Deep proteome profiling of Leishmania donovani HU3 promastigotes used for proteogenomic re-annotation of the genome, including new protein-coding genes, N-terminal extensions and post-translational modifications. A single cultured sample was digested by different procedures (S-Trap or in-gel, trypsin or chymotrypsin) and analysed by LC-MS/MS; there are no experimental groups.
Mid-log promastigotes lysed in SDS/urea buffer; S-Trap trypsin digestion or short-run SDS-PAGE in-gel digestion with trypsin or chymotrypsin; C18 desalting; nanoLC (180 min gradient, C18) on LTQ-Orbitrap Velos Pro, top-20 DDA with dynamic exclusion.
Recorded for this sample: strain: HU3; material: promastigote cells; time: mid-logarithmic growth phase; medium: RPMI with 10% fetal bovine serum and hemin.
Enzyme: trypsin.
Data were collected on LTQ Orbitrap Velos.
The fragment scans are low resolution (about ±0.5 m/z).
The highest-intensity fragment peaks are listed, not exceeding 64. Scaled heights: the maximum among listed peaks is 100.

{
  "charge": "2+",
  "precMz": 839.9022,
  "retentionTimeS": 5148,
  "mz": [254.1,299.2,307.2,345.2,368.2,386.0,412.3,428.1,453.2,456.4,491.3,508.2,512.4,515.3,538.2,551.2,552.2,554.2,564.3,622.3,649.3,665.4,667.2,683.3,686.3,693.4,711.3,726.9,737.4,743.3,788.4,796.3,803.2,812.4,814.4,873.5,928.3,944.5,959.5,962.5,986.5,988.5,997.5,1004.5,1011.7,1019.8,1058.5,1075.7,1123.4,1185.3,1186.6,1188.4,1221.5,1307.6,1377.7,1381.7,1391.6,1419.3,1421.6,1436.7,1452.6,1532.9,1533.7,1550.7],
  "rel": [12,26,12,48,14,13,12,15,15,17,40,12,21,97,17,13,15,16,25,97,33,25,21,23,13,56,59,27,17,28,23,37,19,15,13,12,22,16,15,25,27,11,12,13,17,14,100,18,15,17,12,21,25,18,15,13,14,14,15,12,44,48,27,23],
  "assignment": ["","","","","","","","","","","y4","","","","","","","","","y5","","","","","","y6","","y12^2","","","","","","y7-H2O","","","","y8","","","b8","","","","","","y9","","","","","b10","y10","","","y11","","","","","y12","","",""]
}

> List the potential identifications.
LIAC(+57.02)YNNHAMC(+57.02)AIK - 99%